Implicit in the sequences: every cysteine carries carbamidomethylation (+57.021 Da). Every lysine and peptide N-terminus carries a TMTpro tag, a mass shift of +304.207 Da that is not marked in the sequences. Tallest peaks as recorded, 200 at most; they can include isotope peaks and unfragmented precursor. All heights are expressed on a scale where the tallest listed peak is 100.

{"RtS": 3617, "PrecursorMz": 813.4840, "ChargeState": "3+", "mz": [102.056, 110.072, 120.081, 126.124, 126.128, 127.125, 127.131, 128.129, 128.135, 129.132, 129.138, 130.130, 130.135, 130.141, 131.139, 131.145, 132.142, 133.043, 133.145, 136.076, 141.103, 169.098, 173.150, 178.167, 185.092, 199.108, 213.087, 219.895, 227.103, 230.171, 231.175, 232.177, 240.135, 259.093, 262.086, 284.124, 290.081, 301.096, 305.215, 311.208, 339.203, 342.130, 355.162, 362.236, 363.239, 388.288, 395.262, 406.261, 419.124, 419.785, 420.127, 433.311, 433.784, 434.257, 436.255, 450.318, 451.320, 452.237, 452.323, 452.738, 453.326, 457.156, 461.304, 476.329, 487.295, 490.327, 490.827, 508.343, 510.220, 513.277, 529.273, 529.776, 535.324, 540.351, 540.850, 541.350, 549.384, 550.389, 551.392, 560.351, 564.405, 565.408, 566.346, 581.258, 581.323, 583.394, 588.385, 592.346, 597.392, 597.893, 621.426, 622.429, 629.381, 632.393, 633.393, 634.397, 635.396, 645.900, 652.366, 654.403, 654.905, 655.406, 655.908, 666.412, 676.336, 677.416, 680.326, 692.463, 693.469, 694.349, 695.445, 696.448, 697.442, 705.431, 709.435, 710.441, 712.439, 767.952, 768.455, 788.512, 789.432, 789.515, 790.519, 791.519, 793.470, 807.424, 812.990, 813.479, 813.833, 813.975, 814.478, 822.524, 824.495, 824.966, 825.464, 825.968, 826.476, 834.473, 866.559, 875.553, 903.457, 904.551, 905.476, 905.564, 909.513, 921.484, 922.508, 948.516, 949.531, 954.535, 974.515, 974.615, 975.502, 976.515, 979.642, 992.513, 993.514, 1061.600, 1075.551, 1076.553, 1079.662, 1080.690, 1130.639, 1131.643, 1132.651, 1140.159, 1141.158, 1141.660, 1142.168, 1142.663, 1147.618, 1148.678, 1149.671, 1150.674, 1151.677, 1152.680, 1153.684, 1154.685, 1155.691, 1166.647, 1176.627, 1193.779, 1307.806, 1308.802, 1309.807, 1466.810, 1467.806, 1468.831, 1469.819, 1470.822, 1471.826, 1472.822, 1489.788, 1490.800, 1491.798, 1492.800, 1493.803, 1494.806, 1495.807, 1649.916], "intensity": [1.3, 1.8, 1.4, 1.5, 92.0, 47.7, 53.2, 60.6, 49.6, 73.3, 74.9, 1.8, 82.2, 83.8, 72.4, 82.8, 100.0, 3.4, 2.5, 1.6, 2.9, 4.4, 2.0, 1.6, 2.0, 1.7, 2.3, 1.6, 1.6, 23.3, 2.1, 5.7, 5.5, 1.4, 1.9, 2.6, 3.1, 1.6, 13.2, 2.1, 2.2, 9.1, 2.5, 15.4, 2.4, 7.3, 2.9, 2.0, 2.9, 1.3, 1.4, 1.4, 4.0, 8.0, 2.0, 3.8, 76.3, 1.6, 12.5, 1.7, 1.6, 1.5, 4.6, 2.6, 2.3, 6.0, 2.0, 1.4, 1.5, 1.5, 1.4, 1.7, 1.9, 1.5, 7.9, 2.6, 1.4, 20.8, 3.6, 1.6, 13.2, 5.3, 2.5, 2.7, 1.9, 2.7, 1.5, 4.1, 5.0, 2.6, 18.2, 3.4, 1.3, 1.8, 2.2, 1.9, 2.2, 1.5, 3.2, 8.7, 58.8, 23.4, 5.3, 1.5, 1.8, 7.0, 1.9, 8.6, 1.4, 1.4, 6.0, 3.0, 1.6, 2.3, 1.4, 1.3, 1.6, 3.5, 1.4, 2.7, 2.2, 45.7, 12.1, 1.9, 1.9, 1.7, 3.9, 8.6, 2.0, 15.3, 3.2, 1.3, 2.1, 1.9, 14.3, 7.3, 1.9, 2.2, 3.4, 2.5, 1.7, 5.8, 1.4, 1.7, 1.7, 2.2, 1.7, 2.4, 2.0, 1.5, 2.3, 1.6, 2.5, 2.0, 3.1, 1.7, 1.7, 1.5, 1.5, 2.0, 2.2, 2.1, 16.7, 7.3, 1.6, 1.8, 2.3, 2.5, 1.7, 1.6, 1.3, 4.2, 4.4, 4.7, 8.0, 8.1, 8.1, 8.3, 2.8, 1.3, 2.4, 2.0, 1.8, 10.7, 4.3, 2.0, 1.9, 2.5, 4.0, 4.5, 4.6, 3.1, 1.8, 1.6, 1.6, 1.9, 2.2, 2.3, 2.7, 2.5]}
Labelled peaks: 451.320 [y_1 +K], 550.389 [y_2 +V], 621.426 [y_3 +A], 692.463 [y_4 +A], 789.515 [y_5 +P], 395.262 [y_5++], 904.551 [y_6 +D], 1130.639 [y_8 +PE], 434.257 [b_1 +E], 866.559 [b_2 +K], 433.784 [b_2++], 979.642 [b_3 +I], 490.327 [b_3++], 1080.690 [b_4 +T], 540.850 [b_4++], 1193.779 [b_5 +L], 597.392 [b_5++], 1308.802 [b_6 +D], 654.905 [b_6++], 767.952 [b_8++ +PE], 1649.916 [b_9 +D], 825.464 [b_9++], 909.513 [b_11++ +PA], 433.311 [y_1-H2O], 588.385 [b_5-H2O++], 645.900 [b_6-H2O++], 406.261 [a_1], 813.479 [precursor+++], 141.103 [internal PA-CO], 169.098 [internal PA], 185.092 [internal DP-CO], 199.108 [internal PE-CO], 213.087 [internal DP], 227.103 [internal PE], 240.135 [internal PAA], 284.124 [internal DPA], 339.203 [internal PAAV], 342.130 [internal DPE], 355.162 [internal DPAA], 457.156 [internal DPED], 510.220 [internal PEDPA], 581.258 [internal PEDPAA], 102.056 [Imm-E], 305.215 [intact tag], 126.124 [tag reporter], 126.128 [tag reporter], 127.125 [tag reporter], 127.131 [tag reporter], 128.129 [tag reporter], 128.135 [tag reporter], 129.132 [tag reporter], 129.138 [tag reporter], 130.130 [tag reporter], 130.135 [tag reporter], 130.141 [tag reporter], 131.139 [tag reporter], 131.145 [tag reporter], 132.142 [tag reporter], 133.145 [tag reporter], 452.323 [y_1 13C], 453.326 [y_1 13C2], 490.827 [b_3++ 13C], 541.350 [b_4++ 13C], 551.392 [y_2 13C], 597.893 [b_5++ 13C], 622.429 [y_3 13C], 655.406 [b_6++ 13C], 655.908 [b_6++ 13C2], 693.469 [y_4 13C], 768.455 [b_8++ 13C], 790.519 [y_5 13C], 791.519 [y_5 13C2], 825.968 [b_9++ 13C], 826.476 [b_9++ 13C2], 1131.643 [y_8 13C], 1132.651 [y_8 13C2], 1309.807 [b_6 13C]
Possible sequences:
1) EKITLDPEDPAAVK 99%
Formula: C91[13C]21H187N19[15N]6O33 | Calculated monoisotopic mass: 2437.4250 Da | Matched intensity: 78% | Residues the ladder does not order: P7-E8

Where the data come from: Sample origin: Arabidopsis thaliana. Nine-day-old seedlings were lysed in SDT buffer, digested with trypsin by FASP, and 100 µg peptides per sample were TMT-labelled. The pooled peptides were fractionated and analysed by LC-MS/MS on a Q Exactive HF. Sample details: material: seedlings; medium: MS solid medium. Digested with trypsin. Mass spectrometer: Q Exactive HF. Fragmentation method: HCD.